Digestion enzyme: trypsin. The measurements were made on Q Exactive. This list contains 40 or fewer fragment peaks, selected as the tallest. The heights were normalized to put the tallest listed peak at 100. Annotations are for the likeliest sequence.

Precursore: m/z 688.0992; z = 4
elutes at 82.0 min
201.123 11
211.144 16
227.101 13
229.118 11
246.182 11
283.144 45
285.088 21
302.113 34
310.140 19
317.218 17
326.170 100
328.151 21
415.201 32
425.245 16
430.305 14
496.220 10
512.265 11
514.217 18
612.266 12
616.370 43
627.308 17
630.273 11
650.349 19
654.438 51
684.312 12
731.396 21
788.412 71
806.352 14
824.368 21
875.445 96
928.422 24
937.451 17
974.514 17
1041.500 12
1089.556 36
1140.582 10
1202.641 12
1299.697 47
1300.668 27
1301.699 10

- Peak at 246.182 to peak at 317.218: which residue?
  The spacing comes out at 71.036. That corresponds to alanine (A), residue mass 71.037.

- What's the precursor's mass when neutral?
  A neutral mass of 2748.368 Da follows from (m/z − 1.00728) × 4.

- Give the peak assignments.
  y2 +VK at 246.182, y3 +A at 317.218, y4 +L at 430.305, y6 +GE at 616.370, y7 +D at 731.396, y8 +G at 788.412, y9 +S at 875.445, y10 +V at 974.514, y11 +D at 1089.556, y12 +L at 1202.641, y13 +P at 1299.697, y13++ at 650.349, b6 at 824.368, b7 +I at 937.451, b6-H2O at 806.352, a2 at 283.144, int. DL-CO at 201.123, int. PL at 211.144, int. DL at 229.118, int. WD at 302.113, int. PET-H2O at 310.140, int. PLD at 326.170, int. PET at 328.151, int. IWD at 415.201

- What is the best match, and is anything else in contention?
  YFPETWIWDLVPLDVSGDGELAVK 99%

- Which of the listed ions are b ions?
  b6 and b7.

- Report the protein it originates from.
  Pregnancy zone protein (Pzp, Q61838), residues 746 to 769.

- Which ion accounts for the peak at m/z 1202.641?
  That peak, m/z 1202.641, is y12: the last 12 residues (LDVSGDGELAVK), charge 1+.

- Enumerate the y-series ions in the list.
  y2, y3, y4, y6, y7, y8, y9, y10, y11, y12 and y13.